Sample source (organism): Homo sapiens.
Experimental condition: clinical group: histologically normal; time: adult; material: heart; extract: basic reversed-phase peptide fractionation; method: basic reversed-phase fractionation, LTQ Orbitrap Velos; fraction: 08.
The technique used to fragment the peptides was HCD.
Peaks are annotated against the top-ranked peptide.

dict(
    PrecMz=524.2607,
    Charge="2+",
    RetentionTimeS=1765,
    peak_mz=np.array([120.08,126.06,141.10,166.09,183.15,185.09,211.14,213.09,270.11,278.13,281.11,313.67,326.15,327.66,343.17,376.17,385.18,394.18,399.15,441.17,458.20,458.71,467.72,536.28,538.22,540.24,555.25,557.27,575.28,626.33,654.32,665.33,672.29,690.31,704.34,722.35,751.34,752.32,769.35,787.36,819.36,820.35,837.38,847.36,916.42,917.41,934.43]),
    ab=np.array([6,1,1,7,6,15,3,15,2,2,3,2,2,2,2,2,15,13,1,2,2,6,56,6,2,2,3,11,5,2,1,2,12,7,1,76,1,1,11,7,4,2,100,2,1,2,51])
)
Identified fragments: 166.09 y1+ +F, 281.11 y2+ +D, 536.28 y4+ +RV, 665.33 y5+ +E, 722.35 y6+ +G, 837.38 y7+ +D, 934.43 y8+ +P, 467.72 y8++, 211.14 b2+ +IP, 704.34 y6-H2O+, 819.36 y7-H2O+, 820.35 y7-NH3+, 916.42 y8-H2O+, 917.41 y8-NH3+, 458.71 y8-H2O++, 183.15 a2+, 185.09 internal-PD-CO, 213.09 internal-PD, 270.11 internal-PDG, 343.17 internal-GER, 399.15 internal-PDGE, 458.20 internal-DGER, 555.25 internal-PDGER, 654.32 internal-PDGERV, 120.08 F immonium
Best candidate: IPDGERVDF [99%]
Modified residues: none
Elemental formula: C46H70N12O16
Error: +3.4 ppm
Intensity explained: 78%
Bonds covered: 7 of 8
Protein's organism: Homo sapiens
Precursor neutral mass: 1046.507 Da
Stretches of unproven order: R6-V7